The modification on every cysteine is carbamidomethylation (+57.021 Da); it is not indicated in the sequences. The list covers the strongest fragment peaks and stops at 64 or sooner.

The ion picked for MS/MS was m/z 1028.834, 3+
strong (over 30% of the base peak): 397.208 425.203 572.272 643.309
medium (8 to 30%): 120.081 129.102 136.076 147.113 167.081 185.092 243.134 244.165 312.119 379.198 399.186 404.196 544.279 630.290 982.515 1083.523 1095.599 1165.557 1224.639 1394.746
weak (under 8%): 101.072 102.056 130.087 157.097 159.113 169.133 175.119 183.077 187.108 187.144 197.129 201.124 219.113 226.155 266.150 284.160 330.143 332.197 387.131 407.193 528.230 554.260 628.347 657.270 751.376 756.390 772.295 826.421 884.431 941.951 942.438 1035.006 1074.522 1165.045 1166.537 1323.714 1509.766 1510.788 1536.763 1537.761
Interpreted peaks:
imm(Q): 101.07
imm(E): 102.06
imm(F): 120.08
y1-H2O+: 129.10
y1-NH3+: 130.09
imm(Y): 136.08
y1+: 147.11
internal PS-CO: 157.10
internal SV-CO: 159.11
internal PS-H2O: 167.08
internal PV-CO: 169.13
b2+: 183.08
internal PS: 185.09
internal SV: 187.11
internal PV: 197.13
internal FA: 219.11
y2-H2O+: 226.16
internal EL: 243.13
y2+: 244.17
internal PSV-H2O: 266.15
internal PSV: 284.16
b3+: 312.12
internal LFA: 332.20
internal PEC: 387.13
a4+: 397.21
internal PSVD: 399.19
y3+: 404.20
b4-H2O+: 407.19
b4+: 425.20
internal PSVDE: 528.23
a5+: 544.28
b5-H2O+: 554.26
b5+: 572.27
y5+: 630.29
b6+: 643.31
internal PSVDEE: 657.27
b7+: 756.39
y7+: 826.42
y15++: 884.43
y16++: 941.95
y8+: 982.52
y18++: 1035.01
y19-H2O++: 1074.52
y19++: 1083.52
y9+: 1095.60
y20++: 1165.05
y20++ iso1: 1165.56
y10+: 1224.64
y11+: 1323.71
y12+: 1394.75
y13+: 1509.77
Best candidate: [Gln->pyro-Glu]-QAELFALYPSVDEEDAVEIRPVPECPK (prob. 0.99)
Elemental formula: C138H210N32O46S | Monoisotopic mass: 3083.4798 Da | Explained intensity: 91% | Bond coverage: 21 of 26 | Organism: Homo sapiens | Order taken from the database: Q1-A2, S10-V11, P21-V22, P23-E24

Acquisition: Origin (species): Homo sapiens. The sample: material: peripheral blood mononuclear cells; treatment: inflammatory stimulation; extract: nuclear proteins; method: Q Exactive LC-MS/MS. The proteins had been digested by trypsin. Fragmentation technique: HCD.